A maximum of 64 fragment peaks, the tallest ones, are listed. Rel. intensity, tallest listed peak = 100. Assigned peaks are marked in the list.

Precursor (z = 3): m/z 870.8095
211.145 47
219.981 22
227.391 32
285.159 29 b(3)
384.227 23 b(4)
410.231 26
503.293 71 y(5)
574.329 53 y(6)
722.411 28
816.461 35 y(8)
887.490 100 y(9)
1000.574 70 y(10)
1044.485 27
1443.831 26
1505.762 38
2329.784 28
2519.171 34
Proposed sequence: GINVATVNEALDAAASLIAELAGATVR (0.90)
Molecular formula: C112H192N32O39 | Monoisotopic mass: 2609.4024 Da | Explained intensity: 55% | Backbone bonds with an ion: 7 of 26 | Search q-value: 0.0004 | Taxon: Streptococcus pneumoniae | Precursor neutral mass: 2609.407 Da

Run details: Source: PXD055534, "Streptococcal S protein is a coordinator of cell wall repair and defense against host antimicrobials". The sample analysed here came from Streptococcus pneumoniae D39. The digest was prepared with trypsin. Data were collected on Orbitrap Exploris 480.